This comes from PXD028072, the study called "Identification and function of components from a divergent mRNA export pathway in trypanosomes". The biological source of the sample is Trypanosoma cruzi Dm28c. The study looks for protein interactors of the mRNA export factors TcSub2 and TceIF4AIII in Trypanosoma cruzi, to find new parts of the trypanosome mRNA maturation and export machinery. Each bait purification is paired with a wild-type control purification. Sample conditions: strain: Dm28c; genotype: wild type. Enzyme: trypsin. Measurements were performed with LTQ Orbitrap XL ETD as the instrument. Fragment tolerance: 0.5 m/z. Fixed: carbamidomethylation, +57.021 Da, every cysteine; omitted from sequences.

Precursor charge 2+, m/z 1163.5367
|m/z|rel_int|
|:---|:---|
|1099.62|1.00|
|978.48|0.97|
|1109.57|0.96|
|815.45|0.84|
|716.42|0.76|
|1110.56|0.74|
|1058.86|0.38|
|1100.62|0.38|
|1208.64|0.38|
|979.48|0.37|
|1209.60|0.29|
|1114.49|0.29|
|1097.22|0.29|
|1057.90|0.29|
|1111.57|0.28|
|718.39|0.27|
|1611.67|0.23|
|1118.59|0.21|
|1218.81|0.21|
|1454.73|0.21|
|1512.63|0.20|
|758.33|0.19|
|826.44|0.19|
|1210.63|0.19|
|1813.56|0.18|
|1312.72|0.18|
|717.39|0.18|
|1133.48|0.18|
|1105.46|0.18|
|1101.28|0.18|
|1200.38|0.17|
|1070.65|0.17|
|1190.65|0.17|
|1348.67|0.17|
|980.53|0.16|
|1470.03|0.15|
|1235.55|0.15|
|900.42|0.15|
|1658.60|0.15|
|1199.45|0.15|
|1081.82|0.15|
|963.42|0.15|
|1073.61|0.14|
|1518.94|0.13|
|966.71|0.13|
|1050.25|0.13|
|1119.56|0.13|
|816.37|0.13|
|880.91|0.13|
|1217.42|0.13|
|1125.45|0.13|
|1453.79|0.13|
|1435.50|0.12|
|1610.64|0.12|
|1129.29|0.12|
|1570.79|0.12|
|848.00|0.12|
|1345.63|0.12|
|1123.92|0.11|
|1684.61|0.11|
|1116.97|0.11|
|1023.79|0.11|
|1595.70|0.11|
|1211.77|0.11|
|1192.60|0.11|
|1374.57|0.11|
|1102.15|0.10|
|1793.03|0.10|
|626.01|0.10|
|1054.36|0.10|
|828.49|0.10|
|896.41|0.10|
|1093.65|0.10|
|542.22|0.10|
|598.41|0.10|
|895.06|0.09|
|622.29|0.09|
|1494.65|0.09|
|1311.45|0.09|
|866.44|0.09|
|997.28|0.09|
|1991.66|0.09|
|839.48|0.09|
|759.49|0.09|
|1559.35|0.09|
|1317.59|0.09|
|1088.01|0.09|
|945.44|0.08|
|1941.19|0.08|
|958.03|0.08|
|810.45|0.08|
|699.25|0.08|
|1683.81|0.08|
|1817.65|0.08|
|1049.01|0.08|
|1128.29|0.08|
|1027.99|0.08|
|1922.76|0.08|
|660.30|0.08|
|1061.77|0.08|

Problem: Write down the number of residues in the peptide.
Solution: The peptide is 20 residues long.

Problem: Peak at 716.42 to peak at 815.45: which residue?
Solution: The gap equals 99.03 and corresponds to valine (V), which has a residue mass of 99.07.

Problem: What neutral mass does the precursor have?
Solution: Applying (m/z − 1.00728) × 2 yields 2325.059 Da.

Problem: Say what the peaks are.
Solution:
m/z 716.42: y6
m/z 815.45: y7 +V
m/z 978.48: y8 +Y
m/z 1109.57: y9 +M
m/z 1208.64: y10 +V
m/z 1453.79: y12 +NM
m/z 1683.81: y14 +DD
m/z 1070.65: y18 2+
m/z 1128.29: y19 2+ +D
m/z 758.33: b7
m/z 1217.42: b11
m/z 1348.67: b12 +M
m/z 1610.64: b14 +YV
m/z 1190.65: y10-H2O
m/z 1061.77: y18-H2O 2+
m/z 1199.45: b11-H2O
m/z 1200.38: b11-NH3
m/z 1494.65: b13-NH3
m/z 1922.76: b17-NH3
m/z 717.39: y6 isotope
m/z 759.49: b7 isotope
m/z 816.37: y7 isotope
m/z 979.48: y8 isotope
m/z 1110.56: y9 isotope
m/z 1209.60: y10 isotope

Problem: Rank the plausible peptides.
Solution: ADLDVEDDNMVMYVTNNLVR
How sure: 0.99

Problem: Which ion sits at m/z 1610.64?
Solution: Ion: b14. m/z: 1610.64. Corresponds to the first 14 residues (ADLDVEDDNMVMYV), charge 1+.

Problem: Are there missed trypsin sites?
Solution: No missed cleavages.

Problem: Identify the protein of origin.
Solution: Nucleoporin (TCDM_06816, V5DBS9), residues 536 to 555.